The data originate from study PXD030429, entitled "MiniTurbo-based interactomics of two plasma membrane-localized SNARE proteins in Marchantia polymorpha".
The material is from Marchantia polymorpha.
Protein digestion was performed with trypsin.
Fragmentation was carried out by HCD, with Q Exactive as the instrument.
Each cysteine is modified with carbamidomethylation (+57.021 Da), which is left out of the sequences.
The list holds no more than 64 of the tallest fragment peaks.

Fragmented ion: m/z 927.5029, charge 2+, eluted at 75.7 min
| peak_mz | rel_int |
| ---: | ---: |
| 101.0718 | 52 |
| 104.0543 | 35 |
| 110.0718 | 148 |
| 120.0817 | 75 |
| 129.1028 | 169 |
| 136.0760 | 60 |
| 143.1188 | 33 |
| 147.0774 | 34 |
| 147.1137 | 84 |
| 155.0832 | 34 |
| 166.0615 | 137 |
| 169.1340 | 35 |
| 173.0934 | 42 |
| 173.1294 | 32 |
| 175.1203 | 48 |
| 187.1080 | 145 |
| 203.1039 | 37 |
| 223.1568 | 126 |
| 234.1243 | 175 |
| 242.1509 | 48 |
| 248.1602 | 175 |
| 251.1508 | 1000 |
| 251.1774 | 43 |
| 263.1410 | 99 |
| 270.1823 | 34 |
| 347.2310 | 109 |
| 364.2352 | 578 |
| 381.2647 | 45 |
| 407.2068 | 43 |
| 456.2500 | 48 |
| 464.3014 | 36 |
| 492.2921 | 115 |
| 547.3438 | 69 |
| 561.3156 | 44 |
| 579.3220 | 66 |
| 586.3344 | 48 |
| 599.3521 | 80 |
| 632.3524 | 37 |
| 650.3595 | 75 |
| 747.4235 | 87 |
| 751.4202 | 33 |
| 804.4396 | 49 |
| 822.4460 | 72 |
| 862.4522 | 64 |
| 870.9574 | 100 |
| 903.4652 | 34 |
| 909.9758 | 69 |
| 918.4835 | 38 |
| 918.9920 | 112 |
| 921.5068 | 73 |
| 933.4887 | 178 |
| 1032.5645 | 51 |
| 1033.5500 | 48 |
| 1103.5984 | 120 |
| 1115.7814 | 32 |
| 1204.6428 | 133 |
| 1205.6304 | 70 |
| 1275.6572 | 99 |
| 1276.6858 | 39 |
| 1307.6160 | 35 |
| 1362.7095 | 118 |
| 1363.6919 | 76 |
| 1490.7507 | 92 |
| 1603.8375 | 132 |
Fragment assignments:
147.1137  y1 +K
248.1602  y2 +T
347.2310  y3 +V
547.3438  y5 +SI
747.4235  y7 +AE
862.4522  y8 +D
933.4887  y9 +A
1032.5645  y10 +V
1103.5984  y11 +A
1204.6428  y12 +T
1275.6572  y13 +A
1362.7095  y14 +S
1490.7507  y15 +Q
1603.8375  y16 +L
870.9574  y17++ +H
251.1508  b2 +LH
364.2352  b3 +L
492.2921  b4 +Q
579.3220  b5 +S
650.3595  b6 +A
751.4202  b7 +T
822.4460  b8 +A
921.5068  b9 +V
129.1028  y1-H2O
561.3156  b5-H2O
632.3524  b6-H2O
804.4396  b8-H2O
223.1568  a2
918.4835  p-H2O++
918.9920  p-NH3++
155.0832  int AT-H2O
173.0934  int AT
242.1509  int LQ
101.0718  imm(Q)
110.0718  imm(H)
Likeliest peptide: LHLQSATAVADAESIVTK (prob. 0.99)
Molecular formula: C80H136N22O28
Mass error: +1.0 ppm
Explained intensity: 72%
Cleavages seen: 15 of 17
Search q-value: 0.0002
Protein match: PCI domain-containing protein (AXG93_4170s1120, A0A176VMY3)
Protein positions: 799-816
Organism: Marchantia polymorpha
Neutral mass: 1852.991 Da
Residues the ladder does not order: A12-E13, S14-I15